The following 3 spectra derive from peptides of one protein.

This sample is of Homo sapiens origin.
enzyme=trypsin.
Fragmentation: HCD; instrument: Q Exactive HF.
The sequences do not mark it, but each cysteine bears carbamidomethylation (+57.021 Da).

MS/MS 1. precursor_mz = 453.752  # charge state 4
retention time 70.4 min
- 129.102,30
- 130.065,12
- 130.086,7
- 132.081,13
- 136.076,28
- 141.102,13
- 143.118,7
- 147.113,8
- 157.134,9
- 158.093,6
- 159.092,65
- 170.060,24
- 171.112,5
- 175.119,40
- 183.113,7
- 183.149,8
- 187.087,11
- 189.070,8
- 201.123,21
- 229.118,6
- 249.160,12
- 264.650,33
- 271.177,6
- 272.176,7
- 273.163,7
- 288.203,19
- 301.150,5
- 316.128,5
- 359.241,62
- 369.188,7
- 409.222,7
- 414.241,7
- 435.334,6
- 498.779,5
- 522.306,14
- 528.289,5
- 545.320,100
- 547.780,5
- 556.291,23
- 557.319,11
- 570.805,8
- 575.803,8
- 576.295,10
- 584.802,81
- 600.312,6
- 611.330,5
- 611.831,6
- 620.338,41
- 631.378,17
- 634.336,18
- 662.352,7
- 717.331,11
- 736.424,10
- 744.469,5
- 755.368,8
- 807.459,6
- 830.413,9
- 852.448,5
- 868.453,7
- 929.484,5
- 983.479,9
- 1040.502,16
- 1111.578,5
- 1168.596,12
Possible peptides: {"KGDLSLRPEDGVWALR": "99%"}
Ion assignments:
- 158.093: y1-NH3
- 159.092: immonium W
- 175.119: y1
- 183.113: LS-H2O internal
- 201.123: LS internal
- 229.118: DL internal
- 264.650: y4-NH3++
- 271.177: y2-NH3
- 273.163: y4++
- 288.203: y2
- 301.150: b3
- 359.241: y3
- 498.779: b9++
- 528.289: y4-NH3
- 545.320: y4
- 547.780: b10-NH3++
- 556.291: b10++
- 575.803: b11-H2O++
- 584.802: b11++
- 634.336: b12++
- 1111.578: b10
- 1168.596: b11

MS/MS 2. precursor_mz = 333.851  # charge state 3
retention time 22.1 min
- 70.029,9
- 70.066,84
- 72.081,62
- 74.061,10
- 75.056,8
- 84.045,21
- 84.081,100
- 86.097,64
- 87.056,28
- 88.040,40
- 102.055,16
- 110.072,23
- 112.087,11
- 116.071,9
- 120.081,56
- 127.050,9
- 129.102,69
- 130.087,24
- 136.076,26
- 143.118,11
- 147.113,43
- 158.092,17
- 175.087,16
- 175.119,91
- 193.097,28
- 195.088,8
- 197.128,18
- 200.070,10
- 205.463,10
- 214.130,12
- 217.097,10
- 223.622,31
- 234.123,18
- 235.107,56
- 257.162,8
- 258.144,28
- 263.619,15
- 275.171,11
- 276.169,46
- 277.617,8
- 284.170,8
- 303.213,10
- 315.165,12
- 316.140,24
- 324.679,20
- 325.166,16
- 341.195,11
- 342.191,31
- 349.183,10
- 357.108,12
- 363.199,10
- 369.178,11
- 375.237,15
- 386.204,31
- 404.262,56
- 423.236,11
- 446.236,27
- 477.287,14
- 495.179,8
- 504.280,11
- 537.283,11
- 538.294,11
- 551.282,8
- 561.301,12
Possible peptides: {"GRQPGEVTR": "99%"}
Ion assignments:
- 70.066: immonium P
- 72.081: immonium V
- 74.061: immonium T
- 84.045: immonium E-H2O
- 102.055: immonium E
- 112.087: immonium R-NH3
- 158.092: y1-NH3
- 175.119: y1
- 214.130: b2
- 276.169: y2
- 325.166: b3-NH3
- 342.191: b3
- 375.237: y3
- 504.280: y4
- 561.301: y5

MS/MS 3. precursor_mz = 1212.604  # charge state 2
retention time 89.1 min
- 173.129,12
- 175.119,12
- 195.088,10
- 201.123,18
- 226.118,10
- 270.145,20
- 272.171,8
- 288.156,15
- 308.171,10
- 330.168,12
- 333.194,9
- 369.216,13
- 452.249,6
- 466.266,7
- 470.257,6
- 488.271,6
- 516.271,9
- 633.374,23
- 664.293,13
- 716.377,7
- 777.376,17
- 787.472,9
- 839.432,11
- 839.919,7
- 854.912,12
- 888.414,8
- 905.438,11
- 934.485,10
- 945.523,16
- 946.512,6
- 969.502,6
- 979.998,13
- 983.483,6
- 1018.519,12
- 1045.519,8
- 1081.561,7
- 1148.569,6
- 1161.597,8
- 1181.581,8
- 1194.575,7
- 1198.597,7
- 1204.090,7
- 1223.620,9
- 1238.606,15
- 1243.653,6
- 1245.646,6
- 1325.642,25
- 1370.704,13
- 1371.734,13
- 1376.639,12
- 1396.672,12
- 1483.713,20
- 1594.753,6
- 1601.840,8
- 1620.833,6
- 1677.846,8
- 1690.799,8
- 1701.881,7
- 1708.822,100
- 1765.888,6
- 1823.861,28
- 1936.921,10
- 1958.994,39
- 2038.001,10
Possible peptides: {"TVSVTLDPQSASGYLQLSEDWK": "99%"}
Ion assignments:
- 173.129: a2
- 201.123: b2
- 226.118: PQ internal
- 270.145: b3-H2O
- 288.156: b3
- 330.168: TLD internal
- 333.194: y2
- 369.216: b4-H2O
- 470.257: b5-H2O
- 488.271: b5
- 664.293: y5
- 716.377: b7
- 777.376: y6
- 854.912: y15++
- 888.414: y7-NH3
- 905.438: y7
- 1018.519: y8
- 1081.561: b11-H2O
- 1181.581: y9
- 1204.090: parent-NH3++
- 1238.606: y10
- 1325.642: y11
- 1396.672: y12
- 1483.713: y13
- 1594.753: y14-NH3
- 1690.799: y15-H2O
- 1708.822: y15
- 1823.861: y16
- 1936.921: y17
- 1958.994: b19-H2O
- 2038.001: y18

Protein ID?
Tripartite motif-containing protein 26 (TRIM26, Q12899).

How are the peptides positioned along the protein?
GRQPGEVTR (86-94), TVSVTLDPQSASGYLQLSEDWK (312-333), KGDLSLRPEDGVWALR (449-464).

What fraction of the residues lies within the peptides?
47 of 539 residues; coverage 9%.